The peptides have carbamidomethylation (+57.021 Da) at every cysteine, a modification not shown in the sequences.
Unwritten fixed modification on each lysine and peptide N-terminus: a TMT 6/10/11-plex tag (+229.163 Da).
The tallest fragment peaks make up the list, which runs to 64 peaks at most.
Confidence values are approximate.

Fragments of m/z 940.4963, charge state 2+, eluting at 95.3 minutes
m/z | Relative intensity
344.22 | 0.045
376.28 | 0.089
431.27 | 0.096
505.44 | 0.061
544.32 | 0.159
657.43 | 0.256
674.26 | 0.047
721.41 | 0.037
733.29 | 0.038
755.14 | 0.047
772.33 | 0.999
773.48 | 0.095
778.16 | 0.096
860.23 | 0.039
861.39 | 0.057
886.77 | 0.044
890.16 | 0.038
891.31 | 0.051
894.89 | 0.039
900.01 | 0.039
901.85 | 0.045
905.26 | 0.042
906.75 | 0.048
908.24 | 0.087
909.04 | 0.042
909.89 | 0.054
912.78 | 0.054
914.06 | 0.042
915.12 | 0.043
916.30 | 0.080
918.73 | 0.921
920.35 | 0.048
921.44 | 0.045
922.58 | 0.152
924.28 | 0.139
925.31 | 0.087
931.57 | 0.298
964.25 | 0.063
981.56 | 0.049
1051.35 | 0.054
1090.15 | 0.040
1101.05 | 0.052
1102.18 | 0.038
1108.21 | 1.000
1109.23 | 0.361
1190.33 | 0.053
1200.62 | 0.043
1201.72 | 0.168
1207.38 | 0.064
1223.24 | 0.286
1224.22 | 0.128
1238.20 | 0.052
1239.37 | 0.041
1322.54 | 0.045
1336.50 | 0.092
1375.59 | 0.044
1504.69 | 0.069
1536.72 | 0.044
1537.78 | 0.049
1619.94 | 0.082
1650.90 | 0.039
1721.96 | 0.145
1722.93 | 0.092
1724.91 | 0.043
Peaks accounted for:
b1: 344.22
y1: 376.28
b2: 431.27
y2: 505.44
b3: 544.32
b4: 657.43
y4: 721.41
b5-NH3: 755.14
b5: 772.33
b5 isotope: 773.48
y5: 778.16
b7: 916.30
precursor-H2O^2: 931.57
y6: 964.25
y7: 1051.35
y8: 1108.21
y8 isotope: 1109.23
y9: 1223.24
y9 isotope: 1224.22
y10: 1336.50
b11: 1375.59
b12: 1504.69
y12: 1536.72
y12 isotope: 1537.78
Proposed sequence: NSLLN(deam)GSWGSEEK, firm, 99%
Modified residues: deamidation on N5
Intensity explained: 58%
Bond coverage: 11 of 12
From protein: Galectin-4 (LGALS4, P56470)
Taxon: Homo sapiens
Neutral mass: 1878.978 Da
Order not shown by the fragments: S10-E11

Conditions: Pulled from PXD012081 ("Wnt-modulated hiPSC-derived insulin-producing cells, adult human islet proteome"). Origin (species): Homo sapiens. Sample conditions: run type: fraction series; material: hiPSC-derived pancreatic endocrine cells and adult pancreatic islets (mixed in TMT pool); extract: basic pH reversed-phase peptide fraction. Enzymatic digestion was performed using trypsin. MS2 spectra: CID, acquired on Orbitrap Fusion. Fragments were measured at unit resolution, so match them within 0.5 m/z.